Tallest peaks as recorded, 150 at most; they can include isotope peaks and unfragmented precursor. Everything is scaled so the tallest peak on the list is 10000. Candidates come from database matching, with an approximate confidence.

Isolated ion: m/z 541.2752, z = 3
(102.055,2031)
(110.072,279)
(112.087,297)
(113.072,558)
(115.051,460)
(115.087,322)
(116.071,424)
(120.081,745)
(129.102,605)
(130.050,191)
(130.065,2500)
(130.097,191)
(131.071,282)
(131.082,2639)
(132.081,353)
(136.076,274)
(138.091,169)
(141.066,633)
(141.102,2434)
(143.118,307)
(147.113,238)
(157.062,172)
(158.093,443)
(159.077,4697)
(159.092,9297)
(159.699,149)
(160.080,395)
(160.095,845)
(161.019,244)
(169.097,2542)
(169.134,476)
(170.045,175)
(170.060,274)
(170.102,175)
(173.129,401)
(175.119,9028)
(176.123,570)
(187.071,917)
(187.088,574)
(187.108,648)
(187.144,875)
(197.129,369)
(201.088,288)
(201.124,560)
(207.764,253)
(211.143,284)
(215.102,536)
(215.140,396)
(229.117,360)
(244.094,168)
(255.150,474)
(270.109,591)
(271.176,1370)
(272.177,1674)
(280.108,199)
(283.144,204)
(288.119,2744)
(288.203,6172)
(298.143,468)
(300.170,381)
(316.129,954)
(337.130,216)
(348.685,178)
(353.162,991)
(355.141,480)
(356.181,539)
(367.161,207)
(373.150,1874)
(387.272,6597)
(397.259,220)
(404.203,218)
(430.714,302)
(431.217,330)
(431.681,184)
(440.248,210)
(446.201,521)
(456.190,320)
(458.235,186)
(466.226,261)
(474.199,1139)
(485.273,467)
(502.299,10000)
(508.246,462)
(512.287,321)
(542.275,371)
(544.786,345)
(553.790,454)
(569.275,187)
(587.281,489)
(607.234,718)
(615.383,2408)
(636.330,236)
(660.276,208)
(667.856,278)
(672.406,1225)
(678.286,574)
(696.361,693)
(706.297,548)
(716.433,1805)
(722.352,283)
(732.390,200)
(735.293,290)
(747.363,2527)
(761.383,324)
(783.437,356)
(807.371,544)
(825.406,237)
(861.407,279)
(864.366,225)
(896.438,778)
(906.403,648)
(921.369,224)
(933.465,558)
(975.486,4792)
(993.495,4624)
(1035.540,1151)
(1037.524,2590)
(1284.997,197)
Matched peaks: y4 at 502.30, immonium W at 159.09, y1 at 175.12, y3 at 387.27, y2 at 288.20, b2 at 159.08, b3 at 288.12, a2 at 131.08, internal PA at 169.10, internal PA-CO at 141.10, y5 at 615.38, immonium E at 102.06, internal GEW at 373.15, y6 at 716.43, internal WL-CO at 272.18, y2-NH3 at 271.18, y9 at 1035.54, b4 at 474.20, internal EW at 316.13, internal GE at 187.07, internal TL-CO at 187.14, immonium W isotope at 160.10, internal DV-CO at 187.11, b8 at 906.40, b2-H2O at 141.07, b3-H2O at 270.11, y1 isotope at 176.12, internal LD-CO at 201.12, internal DV at 215.10, a4 at 446.20, b5 at 587.28, internal GEW-H2O at 355.14, y4-NH3 at 485.27, y1-NH3 at 158.09, internal TL at 215.14, b2 isotope at 160.08, internal WL at 300.17, internal TL-H2O at 197.13, internal LD at 229.12, b4-H2O at 456.19, immonium R-NH3 at 112.09, internal LP at 211.14, y11^2+ at 667.86, b5-H2O at 569.28
Assignment: TGEWLPAETLDVIR with a sodium ion in place of a proton (+21.982 Da); the site is not settled 0.90
Protein: Isocitrate dehydrogenase [NADP] (icd, P39126); Taxon: Bacillus subtilis; Measured neutral mass: 1620.804 Da

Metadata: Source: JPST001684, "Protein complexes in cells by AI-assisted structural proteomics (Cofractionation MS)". The sample is from Bacillus subtilis subsp. subtilis str. 168. The sample was digested using trypsin. Acquired on Q Exactive.